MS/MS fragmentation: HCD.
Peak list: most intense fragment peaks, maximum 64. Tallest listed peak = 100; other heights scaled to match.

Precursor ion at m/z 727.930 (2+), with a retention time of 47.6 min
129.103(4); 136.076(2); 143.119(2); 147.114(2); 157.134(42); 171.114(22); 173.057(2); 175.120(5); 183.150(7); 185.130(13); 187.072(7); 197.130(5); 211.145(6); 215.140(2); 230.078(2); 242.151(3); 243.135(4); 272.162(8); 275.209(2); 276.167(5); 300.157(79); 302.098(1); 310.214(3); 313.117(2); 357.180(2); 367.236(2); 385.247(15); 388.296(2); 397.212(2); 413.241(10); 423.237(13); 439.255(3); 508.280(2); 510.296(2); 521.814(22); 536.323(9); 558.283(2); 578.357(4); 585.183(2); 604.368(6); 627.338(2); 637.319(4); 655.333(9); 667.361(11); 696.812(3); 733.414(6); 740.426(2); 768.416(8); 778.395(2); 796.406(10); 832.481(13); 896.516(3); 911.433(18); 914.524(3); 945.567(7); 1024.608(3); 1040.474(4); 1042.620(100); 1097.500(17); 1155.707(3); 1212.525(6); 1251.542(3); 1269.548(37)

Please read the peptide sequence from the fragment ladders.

Taking the precursor at m/z 727.930 with its charge of 2+, we get a neutral mass of 1453.845 Da.

y series, read from the C-terminus, beginning at water plus a proton (19.018):
y1 147.114: +128.096 = K
y2 275.209: +128.095 = K
y3 388.296: +113.087 = L/I
y5 604.368: +216.072 = a mass that would fit D + T, or E + S
y6 733.414: +129.046 = E
y7 832.481: +99.067 = V
y8 945.567: +113.086 = L/I
y9 1042.620: +97.053 = P
y10 1155.707: +113.087 = L/I
Taking the last y ion from MH+ leaves 299.15 = a mass that would fit L/I + W

b ions in order from the N-terminus, measured from a proton (1.007):
b2 171.114: +170.107 = a mass that would fit A + V, or G + L/I
b3 300.157: +129.043 = E
b4 413.241: +113.084 = L/I
b5 510.296: +97.055 = P

So far the sequence reads <170.107>ELPLVE<216.072>LKK, with masses in place of the unread parts. Each L may be isoleucine.

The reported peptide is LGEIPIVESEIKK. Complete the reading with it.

Gap 170.107 -> LG (170.106)
Gap 216.072 -> SE (216.075)
Its calculated mass is 1453.839 Da, and the precursor gives 1453.845.

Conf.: confident
Peak assignments:
* 129.10 = y1-18
* 143.12 = a2
* 147.11 = y1
* 171.11 = b2
* 183.15 = internal-IP-28
* 187.07 = internal-GE
* 211.15 = internal-IP
* 215.14 = internal-EI-28
* 243.14 = internal-EI
* 272.16 = a3
* 275.21 = y2
* 300.16 = b3
* 310.21 = internal-PIV
* 385.25 = a4
* 388.30 = y3
* 397.21 = internal-GEIP
* 413.24 = b4
* 439.26 = internal-PIVE
* 510.30 = b5
* 521.81 = y9^2
* 578.36 = y10^2
* 604.37 = y5
* 655.33 = internal-PIVESE
* 733.41 = y6
* 832.48 = y7
* 945.57 = y8
* 1024.61 = y9-18
* 1042.62 = y9
* 1155.71 = y10